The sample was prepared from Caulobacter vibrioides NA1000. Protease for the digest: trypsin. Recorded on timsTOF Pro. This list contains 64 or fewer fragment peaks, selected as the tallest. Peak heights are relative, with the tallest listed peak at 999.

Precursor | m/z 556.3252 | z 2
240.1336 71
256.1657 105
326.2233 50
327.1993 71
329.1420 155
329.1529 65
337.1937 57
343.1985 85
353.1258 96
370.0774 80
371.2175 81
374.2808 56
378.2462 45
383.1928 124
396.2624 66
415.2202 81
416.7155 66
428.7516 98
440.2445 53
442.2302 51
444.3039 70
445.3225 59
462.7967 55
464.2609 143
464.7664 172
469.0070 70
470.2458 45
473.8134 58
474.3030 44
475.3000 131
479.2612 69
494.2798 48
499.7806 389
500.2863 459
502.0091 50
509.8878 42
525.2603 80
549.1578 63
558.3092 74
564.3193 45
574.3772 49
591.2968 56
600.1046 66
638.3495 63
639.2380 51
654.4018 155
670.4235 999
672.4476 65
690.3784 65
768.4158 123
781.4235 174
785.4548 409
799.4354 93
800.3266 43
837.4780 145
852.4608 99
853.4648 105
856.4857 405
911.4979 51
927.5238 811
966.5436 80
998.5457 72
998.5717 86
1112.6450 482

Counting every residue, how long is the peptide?
The peptide is 11 residues long.

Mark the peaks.
* 474.3030 = y4+
* 670.4235 = y6+
* 785.4548 = y7+
* 856.4857 = y8+
* 428.7516 = y8++
* 927.5238 = y9+
* 464.2609 = y9++
* 998.5717 = y10+
* 499.7806 = y10++
* 256.1657 = b3+
* 327.1993 = b4+
* 442.2302 = b5+
* 638.3495 = b7+
* 837.4780 = b9+
* 768.4158 = y7-NH3+
* 329.1420 = int AAAD
* 383.1928 = int ADPV
* 396.2624 = int PVKA
* 500.2863 = y10++ iso1

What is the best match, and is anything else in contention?
IAAADPVKAQK
How sure: secure, 99%
Runners-up: n/a

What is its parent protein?
Probable cytosol aminopeptidase (pepA, Q9A7M9), residues 153 to 163.

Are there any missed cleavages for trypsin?
1 skipped, after K8.

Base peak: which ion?
The signal at m/z 670.4235 is annotated y6+: the last 6 residues (PVKAQK), charge 1+.